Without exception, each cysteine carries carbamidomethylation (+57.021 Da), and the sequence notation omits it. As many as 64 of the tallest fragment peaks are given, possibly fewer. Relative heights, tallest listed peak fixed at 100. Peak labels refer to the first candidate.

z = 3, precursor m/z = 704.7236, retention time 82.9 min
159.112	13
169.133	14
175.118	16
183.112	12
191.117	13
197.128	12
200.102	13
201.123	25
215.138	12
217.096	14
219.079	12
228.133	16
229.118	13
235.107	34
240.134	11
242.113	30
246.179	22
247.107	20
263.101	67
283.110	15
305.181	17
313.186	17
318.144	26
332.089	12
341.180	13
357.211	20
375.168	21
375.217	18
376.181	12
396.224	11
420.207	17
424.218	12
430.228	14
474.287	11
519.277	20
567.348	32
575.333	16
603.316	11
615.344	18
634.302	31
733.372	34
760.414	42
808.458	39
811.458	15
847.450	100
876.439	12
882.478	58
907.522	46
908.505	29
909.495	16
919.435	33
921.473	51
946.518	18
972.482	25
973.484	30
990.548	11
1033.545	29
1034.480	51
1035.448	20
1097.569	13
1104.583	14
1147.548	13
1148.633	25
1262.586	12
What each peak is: 246.179: y2 +VK, 375.217: y3 +E, 474.287: y4 +V, 575.333: y5 +T, 760.414: y7 +GQ, 847.450: y8 +S, 946.518: y9 +V, 1033.545: y10 +S, 1104.583: y11 +A, 603.316: y12²⁺ +T, 567.348: b5, 808.458: b8 +PSG, 907.522: b9 +V, 357.211: y3-H2O, 396.224: b8-NH3²⁺, 990.548: b10-H2O, 1148.633: b12-H2O, 242.113: int(PSG), 341.180: int(PSGV)
ID: KPVELPSGVTASVSGQTVEVK
Conf.: confident
Alternative assignments: none in contention
Bonds covered: 12 of 20 | Observed mass: 2111.149 Da | Order taken from the database: K1-L5, P6-G8, G15-Q16, V20-K21

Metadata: Protease for the digest: trypsin. The measurements were made on Q Exactive.